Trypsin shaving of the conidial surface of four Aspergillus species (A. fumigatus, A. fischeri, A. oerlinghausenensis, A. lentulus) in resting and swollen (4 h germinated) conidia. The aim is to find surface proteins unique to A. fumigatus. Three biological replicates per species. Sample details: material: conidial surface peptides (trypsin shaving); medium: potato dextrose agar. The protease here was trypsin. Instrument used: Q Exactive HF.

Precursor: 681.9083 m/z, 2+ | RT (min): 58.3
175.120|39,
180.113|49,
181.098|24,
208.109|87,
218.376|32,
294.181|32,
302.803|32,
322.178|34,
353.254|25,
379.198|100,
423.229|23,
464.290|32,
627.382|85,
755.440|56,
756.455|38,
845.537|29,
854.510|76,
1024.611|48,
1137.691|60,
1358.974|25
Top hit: QPLGLVQPEILR [secure]
PTMs: none; Chemical formula: C62H107N17O17; Intensity explained: 63%; Bonds covered: 6 of 11; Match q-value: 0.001; Precursor neutral mass: 1361.802 Da; Peptide ends: one end was not made by the enzyme
Assigned peaks: 175.120 (y1) | 208.109 (b2-H2O) | 322.178 (b3-NH3) | 379.198 (b4-NH3) | 627.382 (y5) | 755.440 (y6) | 854.510 (y7) | 1024.611 (y9) | 1137.691 (y10)